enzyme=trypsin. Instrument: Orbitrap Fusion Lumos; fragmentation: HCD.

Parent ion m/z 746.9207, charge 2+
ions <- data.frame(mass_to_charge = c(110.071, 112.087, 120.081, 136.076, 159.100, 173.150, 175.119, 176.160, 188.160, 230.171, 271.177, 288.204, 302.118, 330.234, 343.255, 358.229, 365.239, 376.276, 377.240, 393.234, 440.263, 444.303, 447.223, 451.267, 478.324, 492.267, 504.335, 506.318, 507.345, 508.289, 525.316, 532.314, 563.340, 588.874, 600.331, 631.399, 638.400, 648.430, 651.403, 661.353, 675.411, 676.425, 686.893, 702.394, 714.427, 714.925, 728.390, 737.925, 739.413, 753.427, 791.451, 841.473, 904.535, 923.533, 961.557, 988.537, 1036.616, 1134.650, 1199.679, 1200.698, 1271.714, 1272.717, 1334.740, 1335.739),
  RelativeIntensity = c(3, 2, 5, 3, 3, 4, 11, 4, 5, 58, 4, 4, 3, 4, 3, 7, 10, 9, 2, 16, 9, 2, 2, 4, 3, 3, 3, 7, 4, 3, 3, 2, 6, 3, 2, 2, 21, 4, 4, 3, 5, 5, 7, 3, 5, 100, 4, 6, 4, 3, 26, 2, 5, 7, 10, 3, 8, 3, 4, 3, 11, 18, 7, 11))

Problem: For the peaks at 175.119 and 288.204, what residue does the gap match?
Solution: It works out to 113.085, which fits leucine or isoleucine (L/I) (residue mass 113.084).

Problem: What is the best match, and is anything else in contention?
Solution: {"[TMT6plex]-YLGIDLGPM[Oxidation]IR": "confident"}

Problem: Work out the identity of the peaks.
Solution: 175.119 is y1 | 288.204 is y2 | 702.394 is y6 | 393.234 is b1 | 506.318 is b2 | 563.340 is b3 | 676.425 is b4 | 791.451 is b5 | 904.535 is b6 | 961.557 is b7 | 271.177 is y2-NH3 | 525.316 is y5-CH4SO | 638.400 is y6-CH4SO | 753.427 is y7-CH4SO | 923.533 is y9-CH4SO | 1036.616 is y10-CH4SO | 365.239 is a1 | 478.324 is a2 | 648.430 is a4 | 714.925 is precursor-CH4SO(2+) | 737.925 is precursor-H2O(2+) | 302.118 is internal-GPM[Oxidation] | 112.087 is immonium R-NH3 | 136.076 is immonium Y | 230.171 is tag ion

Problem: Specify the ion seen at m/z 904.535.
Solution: The ion b6 gives the peak at m/z 904.535; it corresponds to the first 6 residues (YLGIDL), charge 1+.

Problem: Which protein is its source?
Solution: Ribose-phosphate pyrophosphokinase (prs, Q59988), residues 40 to 50 (shared; other genes: 1).